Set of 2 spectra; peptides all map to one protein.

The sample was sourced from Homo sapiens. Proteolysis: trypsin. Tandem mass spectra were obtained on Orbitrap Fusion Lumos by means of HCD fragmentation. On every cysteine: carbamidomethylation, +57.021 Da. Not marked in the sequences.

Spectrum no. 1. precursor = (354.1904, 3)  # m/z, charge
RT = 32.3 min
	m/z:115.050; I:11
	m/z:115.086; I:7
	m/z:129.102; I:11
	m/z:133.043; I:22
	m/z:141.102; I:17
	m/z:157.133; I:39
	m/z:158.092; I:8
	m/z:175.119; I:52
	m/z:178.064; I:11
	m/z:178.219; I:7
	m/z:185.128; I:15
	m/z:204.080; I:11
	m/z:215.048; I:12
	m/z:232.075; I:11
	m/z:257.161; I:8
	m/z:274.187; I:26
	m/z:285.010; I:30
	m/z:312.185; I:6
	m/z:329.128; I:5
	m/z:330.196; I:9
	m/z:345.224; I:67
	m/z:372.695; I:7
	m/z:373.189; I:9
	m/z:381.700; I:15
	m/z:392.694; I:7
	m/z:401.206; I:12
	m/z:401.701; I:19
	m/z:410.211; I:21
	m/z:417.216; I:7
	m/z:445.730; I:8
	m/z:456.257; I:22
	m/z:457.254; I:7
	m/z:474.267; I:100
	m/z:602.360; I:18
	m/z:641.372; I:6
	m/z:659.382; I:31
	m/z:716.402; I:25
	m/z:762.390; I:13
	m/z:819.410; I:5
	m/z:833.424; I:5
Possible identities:
  LACK(gg)EAVR | 0.99
Explained peaks:
	m/z:115.050; I:11; ann:?
	m/z:115.086; I:7; ann:?
	m/z:129.102; I:11; ann:?
	m/z:133.043; I:22; ann:imm C(cam)
	m/z:141.102; I:17; ann:?
	m/z:157.133; I:39; ann:a2
	m/z:158.092; I:8; ann:y1-NH3
	m/z:175.119; I:52; ann:y1
	m/z:178.064; I:11; ann:?
	m/z:178.219; I:7; ann:?
	m/z:185.128; I:15; ann:b2
	m/z:204.080; I:11; ann:int(AC-CO)
	m/z:215.048; I:12; ann:?
	m/z:232.075; I:11; ann:int(AC)
	m/z:257.161; I:8; ann:y2-NH3
	m/z:274.187; I:26; ann:y2
	m/z:285.010; I:30; ann:?
	m/z:312.185; I:6; ann:?
	m/z:329.128; I:5; ann:?
	m/z:330.196; I:9; ann:?
	m/z:345.224; I:67; ann:y3
	m/z:372.695; I:7; ann:?
	m/z:373.189; I:9; ann:?
	m/z:381.700; I:15; ann:?
	m/z:392.694; I:7; ann:?
	m/z:401.206; I:12; ann:?
	m/z:401.701; I:19; ann:?
	m/z:410.211; I:21; ann:?
	m/z:417.216; I:7; ann:?
	m/z:445.730; I:8; ann:?
	m/z:456.257; I:22; ann:y4-H2O
	m/z:457.254; I:7; ann:?
	m/z:474.267; I:100; ann:y4
	m/z:602.360; I:18; ann:?
	m/z:641.372; I:6; ann:?
	m/z:659.382; I:31; ann:?
	m/z:716.402; I:25; ann:y5
	m/z:762.390; I:13; ann:?
	m/z:819.410; I:5; ann:?
	m/z:833.424; I:5; ann:?

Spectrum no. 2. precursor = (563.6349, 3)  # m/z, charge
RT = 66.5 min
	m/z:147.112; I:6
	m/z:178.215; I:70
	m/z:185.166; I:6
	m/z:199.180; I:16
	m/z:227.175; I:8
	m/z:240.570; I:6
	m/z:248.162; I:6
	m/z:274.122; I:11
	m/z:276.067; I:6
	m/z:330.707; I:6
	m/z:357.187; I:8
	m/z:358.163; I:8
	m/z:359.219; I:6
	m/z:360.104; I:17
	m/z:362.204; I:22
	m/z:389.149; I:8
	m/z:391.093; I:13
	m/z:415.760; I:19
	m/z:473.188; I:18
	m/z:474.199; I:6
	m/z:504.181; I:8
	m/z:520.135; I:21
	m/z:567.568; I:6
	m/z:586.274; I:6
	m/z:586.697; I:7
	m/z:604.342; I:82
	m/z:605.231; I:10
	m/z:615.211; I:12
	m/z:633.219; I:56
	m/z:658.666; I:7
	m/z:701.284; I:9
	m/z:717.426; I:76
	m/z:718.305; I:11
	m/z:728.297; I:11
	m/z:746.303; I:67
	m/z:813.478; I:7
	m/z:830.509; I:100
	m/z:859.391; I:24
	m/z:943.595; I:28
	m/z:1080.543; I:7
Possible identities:
  ICDDELILIK(gg)NTK | 0.99
Explained peaks:
	m/z:147.112; I:6; ann:y1
	m/z:178.215; I:70; ann:?
	m/z:185.166; I:6; ann:?
	m/z:199.180; I:16; ann:int(LI-CO)
	m/z:227.175; I:8; ann:int(LI)
	m/z:240.570; I:6; ann:?
	m/z:248.162; I:6; ann:y2
	m/z:274.122; I:11; ann:b2
	m/z:276.067; I:6; ann:int(CD)
	m/z:330.707; I:6; ann:?
	m/z:357.187; I:8; ann:int(K(gg)N)
	m/z:358.163; I:8; ann:int(DEL)
	m/z:359.219; I:6; ann:y5²⁺
	m/z:360.104; I:17; ann:int(DDE)
	m/z:362.204; I:22; ann:y3
	m/z:389.149; I:8; ann:b3
	m/z:391.093; I:13; ann:int(CDD)
	m/z:415.760; I:19; ann:y6²⁺
	m/z:473.188; I:18; ann:int(DDEL)
	m/z:474.199; I:6; ann:?
	m/z:504.181; I:8; ann:b4
	m/z:520.135; I:21; ann:int(CDDE)
	m/z:567.568; I:6; ann:?
	m/z:586.274; I:6; ann:?
	m/z:586.697; I:7; ann:?
	m/z:604.342; I:82; ann:y4
	m/z:605.231; I:10; ann:?
	m/z:615.211; I:12; ann:b5-H2O
	m/z:633.219; I:56; ann:b5
	m/z:658.666; I:7; ann:?
	m/z:701.284; I:9; ann:?
	m/z:717.426; I:76; ann:y5
	m/z:718.305; I:11; ann:a6
	m/z:728.297; I:11; ann:b6-H2O
	m/z:746.303; I:67; ann:b6
	m/z:813.478; I:7; ann:y6-NH3
	m/z:830.509; I:100; ann:y6
	m/z:859.391; I:24; ann:b7
	m/z:943.595; I:28; ann:y7
	m/z:1080.543; I:7; ann:?

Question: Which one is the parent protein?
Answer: T-complex protein 1 subunit alpha (TCP1, P17987).

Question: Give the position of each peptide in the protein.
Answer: LACKEAVR (123-130), ICDDELILIKNTK (356-368).

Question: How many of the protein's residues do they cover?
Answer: 21 of 556 residues (4%).